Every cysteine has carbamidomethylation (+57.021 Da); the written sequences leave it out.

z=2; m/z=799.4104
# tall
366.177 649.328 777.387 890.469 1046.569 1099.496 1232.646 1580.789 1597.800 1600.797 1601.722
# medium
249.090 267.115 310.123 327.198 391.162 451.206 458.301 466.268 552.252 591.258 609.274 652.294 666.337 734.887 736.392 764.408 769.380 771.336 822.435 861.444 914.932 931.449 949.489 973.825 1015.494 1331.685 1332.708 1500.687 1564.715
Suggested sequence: EHVWGVLQPVYDR (99%)
Calculated monoisotopic mass: 1596.8049 Da
Precursor error: +0.9 ppm
Bonds covered: 7 of 12
Source protein: Mitochondrial coenzyme A diphosphatase NUDT8 (Nudt8, Q9CR24)
Position in protein: 97-109
Protein's organism: Mus musculus
Observed mass: 1596.806 Da
Residues the ladder does not order: H2-V3, P9-R13
Assignments: 366.177 b3, 552.252 b4, 591.258 b5-H2O, 609.274 b5, 649.328 y5, 734.887 y12^2, 777.387 y6, 890.469 y7, 949.489 b8, 1046.569 y9, 1232.646 y10, 1597.800 p

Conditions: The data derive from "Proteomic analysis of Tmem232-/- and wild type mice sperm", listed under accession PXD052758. This one is from Mus musculus. The peptides result from digestion with trypsin. MS/MS acquired on timsTOF Pro. Processing: isotope clusters collapsed and converted to charge 1; other peaks left as measured.